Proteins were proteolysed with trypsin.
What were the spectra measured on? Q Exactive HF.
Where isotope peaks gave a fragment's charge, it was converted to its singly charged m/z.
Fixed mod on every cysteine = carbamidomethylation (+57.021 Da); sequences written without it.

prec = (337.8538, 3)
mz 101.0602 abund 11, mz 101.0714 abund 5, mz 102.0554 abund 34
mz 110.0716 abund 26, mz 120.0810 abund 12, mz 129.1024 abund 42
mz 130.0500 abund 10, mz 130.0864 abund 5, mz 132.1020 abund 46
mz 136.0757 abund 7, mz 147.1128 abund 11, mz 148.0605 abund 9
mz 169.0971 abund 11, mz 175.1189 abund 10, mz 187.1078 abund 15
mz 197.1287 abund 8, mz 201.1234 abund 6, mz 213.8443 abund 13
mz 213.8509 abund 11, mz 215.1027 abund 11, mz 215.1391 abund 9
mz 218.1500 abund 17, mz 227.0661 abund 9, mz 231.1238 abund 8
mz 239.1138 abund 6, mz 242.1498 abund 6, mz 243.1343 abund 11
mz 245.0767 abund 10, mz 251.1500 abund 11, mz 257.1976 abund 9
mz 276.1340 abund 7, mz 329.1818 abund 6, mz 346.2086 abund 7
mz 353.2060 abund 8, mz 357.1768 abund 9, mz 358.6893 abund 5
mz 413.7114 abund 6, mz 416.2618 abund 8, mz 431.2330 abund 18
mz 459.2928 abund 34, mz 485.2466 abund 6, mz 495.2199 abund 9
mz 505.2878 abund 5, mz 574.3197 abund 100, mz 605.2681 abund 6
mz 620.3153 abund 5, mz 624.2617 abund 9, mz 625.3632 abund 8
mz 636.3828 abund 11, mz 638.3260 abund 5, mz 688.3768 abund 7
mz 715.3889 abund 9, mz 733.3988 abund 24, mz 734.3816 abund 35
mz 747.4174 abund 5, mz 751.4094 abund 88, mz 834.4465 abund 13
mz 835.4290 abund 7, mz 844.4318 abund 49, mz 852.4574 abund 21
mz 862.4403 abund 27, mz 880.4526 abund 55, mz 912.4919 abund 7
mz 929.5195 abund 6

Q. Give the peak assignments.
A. 132.1020 = y1 +L; 257.1976 = b2 +KK; 129.1024 = b2++; 636.3828 = b5 +HLE; 751.4094 = b6 +D; 880.4526 = b7 +E; 243.1343 = y2-H2O; 733.3988 = b6-H2O; 734.3816 = b6-NH3; 862.4403 = b7-H2O; 852.4574 = a7; 495.2199 = int(HLED); 102.0554 = imm. E; 110.0716 = imm. H

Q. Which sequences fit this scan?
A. KKHLEDEL
Match confidence: 95%

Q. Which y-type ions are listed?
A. y1.